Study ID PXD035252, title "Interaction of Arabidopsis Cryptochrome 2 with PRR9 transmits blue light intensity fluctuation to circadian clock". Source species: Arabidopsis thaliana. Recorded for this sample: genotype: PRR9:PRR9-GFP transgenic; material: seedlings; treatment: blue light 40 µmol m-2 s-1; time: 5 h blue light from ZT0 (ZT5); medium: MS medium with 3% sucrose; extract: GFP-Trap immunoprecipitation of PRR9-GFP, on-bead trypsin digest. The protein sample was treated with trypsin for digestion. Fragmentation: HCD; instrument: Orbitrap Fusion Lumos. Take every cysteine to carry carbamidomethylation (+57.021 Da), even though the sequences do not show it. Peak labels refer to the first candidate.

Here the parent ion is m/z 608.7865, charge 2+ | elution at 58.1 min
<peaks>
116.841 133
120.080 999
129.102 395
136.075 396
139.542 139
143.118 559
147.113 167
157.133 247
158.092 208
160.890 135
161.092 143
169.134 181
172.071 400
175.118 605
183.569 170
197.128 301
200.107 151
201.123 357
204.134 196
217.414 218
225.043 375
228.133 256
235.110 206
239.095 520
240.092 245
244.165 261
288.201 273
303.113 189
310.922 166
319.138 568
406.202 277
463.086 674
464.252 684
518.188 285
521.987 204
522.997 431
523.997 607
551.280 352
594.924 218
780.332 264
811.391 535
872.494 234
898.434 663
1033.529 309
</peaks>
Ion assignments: imm. F 120.080; y4 464.252; y8 898.434; b3 319.138; y7 811.391; b2 172.071; imm. Y 136.075; y1-H2O 129.102; y5 551.280; y7++ 406.202; y2 204.134; y1 147.113
Sequences that fit:
1. NGFSPYSPYGK - secure, 99%
PTMs: none; Molecular formula: C57H77N13O17; Monoisotopic mass: 1215.5560 Da; Share of listed intensity explained: 38%; Cleavages seen: 7 of 10; Observed mass: 1215.558 Da